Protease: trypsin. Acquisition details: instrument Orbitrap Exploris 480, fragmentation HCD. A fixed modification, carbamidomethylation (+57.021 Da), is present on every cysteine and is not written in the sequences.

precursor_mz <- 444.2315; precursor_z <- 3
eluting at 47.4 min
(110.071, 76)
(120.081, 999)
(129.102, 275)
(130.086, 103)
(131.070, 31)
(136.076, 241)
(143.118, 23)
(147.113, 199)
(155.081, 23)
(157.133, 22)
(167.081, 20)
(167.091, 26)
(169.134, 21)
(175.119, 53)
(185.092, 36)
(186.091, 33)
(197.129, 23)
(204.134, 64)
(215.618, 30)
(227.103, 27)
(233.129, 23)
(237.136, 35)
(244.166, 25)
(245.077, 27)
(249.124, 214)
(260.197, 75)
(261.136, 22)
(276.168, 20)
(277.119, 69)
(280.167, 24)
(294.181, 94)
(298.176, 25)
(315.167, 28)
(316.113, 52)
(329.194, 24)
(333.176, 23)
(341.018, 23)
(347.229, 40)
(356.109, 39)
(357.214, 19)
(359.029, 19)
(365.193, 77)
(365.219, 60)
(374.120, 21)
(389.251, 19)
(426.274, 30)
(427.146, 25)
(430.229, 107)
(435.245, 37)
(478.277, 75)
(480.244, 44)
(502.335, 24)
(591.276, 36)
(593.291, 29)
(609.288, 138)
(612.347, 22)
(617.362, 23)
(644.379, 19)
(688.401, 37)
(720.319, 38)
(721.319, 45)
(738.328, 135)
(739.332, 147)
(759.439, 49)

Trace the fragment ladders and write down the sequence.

The precursor m/z of 444.2315 at charge 3+ translates to a neutral mass of 1329.673 Da.

y series (read from the C-terminus; start 19.018, water plus a proton):
y1 147.113: +128.095 = K
y2 204.134: +57.021 = G
y3 333.176: +129.042 = E
y4 430.229: +97.053 = P
y5 593.291: +163.062 = Y
Gap between the last y ion and the whole peptide (MH+): 737.39 = a stretch that the mass alone does not identify

b series | from N-terminus | start H+ (1.007):
b2 237.136: +236.129 = a gap (could be H + V, in either order)
b3 365.193: +128.057 = Q
b4 478.277: +113.084 = L/I

The complement of y 593.291 lies 260.12 from b 478.277: a gap (could be L/I + M(+15.99), or P + Y, in either order)

These singly charged ions give only part of the sequence: <236.129>QL<260.12>YPEGK. Each L may be isoleucine.

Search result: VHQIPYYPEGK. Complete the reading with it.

236.129: VH, 236.127 by calculation
260.12: PY, 260.116 by calculation
Its calculated mass is 1329.672 Da, and the precursor gives 1329.673.

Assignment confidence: confident
Identified fragments: 110.071 imm(H), 129.102 y1-H2O+, 130.086 y1-NH3+, 136.076 imm(Y), 147.113 y1+, 167.091 y3++, 204.134 y2+, 215.618 y4++, 237.136 b2+, 315.167 y3-H2O+, 333.176 y3+, 365.193 b3+, 430.229 y4+, 478.277 b4+, 593.291 y5+, 739.332 y6-NH3+